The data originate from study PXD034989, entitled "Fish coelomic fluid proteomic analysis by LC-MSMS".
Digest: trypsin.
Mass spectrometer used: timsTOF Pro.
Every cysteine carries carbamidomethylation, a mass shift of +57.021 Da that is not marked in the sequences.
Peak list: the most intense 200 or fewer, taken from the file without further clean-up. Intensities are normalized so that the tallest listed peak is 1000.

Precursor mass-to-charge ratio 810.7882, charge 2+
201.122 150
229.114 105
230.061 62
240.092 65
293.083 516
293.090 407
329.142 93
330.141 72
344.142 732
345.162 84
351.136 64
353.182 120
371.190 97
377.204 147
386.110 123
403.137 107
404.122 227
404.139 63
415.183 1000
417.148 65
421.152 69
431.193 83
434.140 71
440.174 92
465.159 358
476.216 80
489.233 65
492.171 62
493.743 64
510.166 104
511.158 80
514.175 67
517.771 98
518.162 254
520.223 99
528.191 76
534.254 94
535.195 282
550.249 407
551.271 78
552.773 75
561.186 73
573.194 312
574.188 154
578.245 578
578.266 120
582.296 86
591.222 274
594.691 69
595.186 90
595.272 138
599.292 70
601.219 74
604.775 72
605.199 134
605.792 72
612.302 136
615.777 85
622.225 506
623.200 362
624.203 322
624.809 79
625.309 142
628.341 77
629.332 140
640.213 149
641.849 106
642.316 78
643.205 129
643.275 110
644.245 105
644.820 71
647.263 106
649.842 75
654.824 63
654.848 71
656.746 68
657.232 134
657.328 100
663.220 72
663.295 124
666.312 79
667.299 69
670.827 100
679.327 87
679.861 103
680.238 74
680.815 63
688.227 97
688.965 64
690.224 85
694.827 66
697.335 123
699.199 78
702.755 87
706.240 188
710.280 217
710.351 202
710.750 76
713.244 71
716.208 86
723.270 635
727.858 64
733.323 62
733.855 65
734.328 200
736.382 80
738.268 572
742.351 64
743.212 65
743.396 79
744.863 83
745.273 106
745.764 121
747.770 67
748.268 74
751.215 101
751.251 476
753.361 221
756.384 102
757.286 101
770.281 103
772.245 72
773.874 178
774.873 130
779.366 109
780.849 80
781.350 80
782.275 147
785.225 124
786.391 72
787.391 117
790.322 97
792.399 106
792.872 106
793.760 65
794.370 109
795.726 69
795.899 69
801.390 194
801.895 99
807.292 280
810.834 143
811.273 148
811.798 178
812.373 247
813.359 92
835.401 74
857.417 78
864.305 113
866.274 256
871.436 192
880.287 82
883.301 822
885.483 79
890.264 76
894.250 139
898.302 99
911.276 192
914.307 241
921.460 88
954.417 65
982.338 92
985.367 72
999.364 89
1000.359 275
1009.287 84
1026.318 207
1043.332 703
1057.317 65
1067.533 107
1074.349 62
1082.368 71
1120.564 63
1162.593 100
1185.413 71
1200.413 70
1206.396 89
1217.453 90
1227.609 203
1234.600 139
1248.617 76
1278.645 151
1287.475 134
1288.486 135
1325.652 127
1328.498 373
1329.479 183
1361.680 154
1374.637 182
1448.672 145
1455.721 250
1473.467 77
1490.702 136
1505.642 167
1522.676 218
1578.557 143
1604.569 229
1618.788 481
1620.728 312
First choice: DIDAYCCTSNQCN (confidence 0.99)
Modifications: only the fixed ones
Formula: C61H93N19O27S3
Error: -2.0 ppm
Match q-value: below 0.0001
Source protein: Phospholipase A2 inhibitor 31 kDa subunit-like (LOC115196007, A0A673W022)
Protein positions: 76-88
Order taken from the database: D1-I2, C12-N13
Matched peaks: 201.122 (a2+) | 229.114 (b2+) | 293.090 (y2+) | 330.141 (SNQ internal) | 344.142 (b3+) | 403.137 (y3-H2O+) | 404.122 (y3-NH3+) | 404.139 (y3-H2O+ isotope) | 415.183 (b4+) | 421.152 (y3+) | 510.166 (DAYC internal) | 518.162 (y4-NH3+) | 535.195 (y4+) | 550.249 (a5+) | 578.245 (b5+) | 605.199 (y5-NH3+) | 622.225 (y5+) | 706.240 (y6-NH3+) | 710.280 (a6+) | 723.270 (y6+) | 738.268 (b6+) | 866.274 (y7-NH3+) | 880.287 (b7-H2O+) | 883.301 (y7+) | 898.302 (b7+) | 999.364 (b8+) | 1026.318 (y8-NH3+) | 1043.332 (y8+) | 1200.413 (b10+) | 1206.396 (y9+) | 1328.498 (b11+)